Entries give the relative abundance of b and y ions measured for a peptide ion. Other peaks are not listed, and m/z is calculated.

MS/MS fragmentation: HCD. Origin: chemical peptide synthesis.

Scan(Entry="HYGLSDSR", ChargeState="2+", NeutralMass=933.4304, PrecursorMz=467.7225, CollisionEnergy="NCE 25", MZ=[262.151,634.315,301.130,797.379,673.294,464.210,471.235,577.294,175.119,358.151,377.178,399.193], height=[100,90,62,60,56,6,5,4,3,3,2,1], assignment=["y2","y6","b2","y7","b6","y4","b4","y5","y1","b3","y3","y7++"])

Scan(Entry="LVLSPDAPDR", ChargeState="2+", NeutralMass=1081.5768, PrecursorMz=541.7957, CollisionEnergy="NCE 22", MZ=[213.160,870.432,670.315,757.348,335.661,413.276,326.244,435.719,379.177,458.236,387.199,485.254,573.263,175.119,969.500,696.393], height=[100,95,84,56,44,32,27,21,10,8,4,4,3,2,2,1], assignment=["b2","y8","y6","y7","y6++","b4","b3","y8++","y7++","y4","y3","y9++","y5","y1","y9","b7"])

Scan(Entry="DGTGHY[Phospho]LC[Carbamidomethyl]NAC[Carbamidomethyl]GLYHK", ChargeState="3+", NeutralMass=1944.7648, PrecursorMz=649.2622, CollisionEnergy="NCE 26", MZ=[777.371,617.341,585.208,848.408,549.689,824.297,147.113,389.189,836.842,984.328,962.451,481.729,492.668,284.172,424.708,447.235,900.337,1098.371,1169.408,561.745,808.331,711.213,274.103,412.652,468.184,560.319,173.056,309.174,693.734,1122.482], height=[100,72,54,36,34,32,25,24,24,23,22,20,20,19,18,18,14,13,13,12,11,10,5,5,5,5,4,4,4,4], assignment=["y6","y5","b10++","y7","b9++","b7","y1","y6++","y13++","b8","y8","y8++","b8++","y2","y7++","y3","b15++","b9","b10","y9++","y12++","b6","b3","b7++","b5","y4","b2","y5++","b12++","y9"])

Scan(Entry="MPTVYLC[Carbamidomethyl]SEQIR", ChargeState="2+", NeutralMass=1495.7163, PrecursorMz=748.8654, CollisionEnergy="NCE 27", MZ=[1068.514,792.367,905.451,683.345,1268.630,1167.583,330.148,429.217,632.336,175.119,592.280,1365.683,534.761,229.101,416.262], height=[100,53,52,45,38,29,24,20,15,13,13,13,9,6,6], assignment=["y8","y6","y7","y11++","y10","y9","b3","b4","y5","y1","b5","y11","y8++","b2","y3"])

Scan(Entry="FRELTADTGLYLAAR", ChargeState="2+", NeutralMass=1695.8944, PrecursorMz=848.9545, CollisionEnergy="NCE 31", MZ=[864.494,833.415,175.119,1151.605,1393.732,979.521,1050.558,433.219,647.351,1522.790,1264.690,1267.632,1104.568,304.177,763.446,1380.716,634.320,593.341,718.388,775.420,991.484,246.156], height=[100,88,72,23,19,14,14,13,12,12,11,11,10,8,8,8,7,6,6,6,6,5], assignment=["y8","b7","y1","y11","y13","y9","y10","b3","b5","b14","y12","b11","b10","b2","y7","b12","b11++","y5","b6","y14++","b9","y2"])

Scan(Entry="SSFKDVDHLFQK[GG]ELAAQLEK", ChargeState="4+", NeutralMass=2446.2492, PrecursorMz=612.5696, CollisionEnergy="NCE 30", MZ=[659.372,588.335,772.456,652.817,458.712,838.407,515.254,559.274,901.499,147.113,517.298,588.788,389.239,916.416,892.471,773.886,276.155,596.969,709.886,516.260,628.339,644.327,758.402,175.071,451.253,620.648,386.732,565.262,709.380,766.428,1029.500,259.153,294.671,1304.627], height=[100,73,61,37,35,29,24,18,16,15,14,14,13,12,11,10,8,8,8,7,7,7,7,6,6,6,5,5,5,5,4,3,3,3], assignment=["y6","y5","y7","b11++","b8++","b13++","b9++","b13+++","y8","y1","y4","b10++","y3","b8","y14++","b12++","y2","b14+++","y11++","b12+++","y15+++","b16+++","y18+++","b2","y8++","b15+++","y7++","b5","y17+++","y12++","b9","y4++","y5++","b11"])

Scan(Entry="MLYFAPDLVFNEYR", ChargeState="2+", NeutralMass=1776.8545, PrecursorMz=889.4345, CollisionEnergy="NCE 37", MZ=[1152.568,245.132,940.489,1223.605,338.182,408.195,1370.674,728.336,175.119,1055.516,827.405,581.268,1533.737,467.225,576.788], height=[100,58,51,32,24,24,21,19,16,13,12,8,7,3,2], assignment=["y9","b2","y7","y10","y2","b3","y11","y5","y1","y8","y6","y4","y12","y3","y9++"])

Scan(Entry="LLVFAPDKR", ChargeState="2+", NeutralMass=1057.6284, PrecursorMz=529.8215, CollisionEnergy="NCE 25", MZ=[416.737,227.175,733.399,832.468,303.214,515.294,586.331,326.244,473.279,544.349,367.203,756.429,175.119,473.312,293.669,945.552], height=[100,90,87,66,49,40,38,28,27,14,13,9,4,4,3,3], assignment=["y7++","b2","y6","y7","y2","y4","y5","b3","y8++","b5","y6++","b7","y1","b4","y5++","y8"])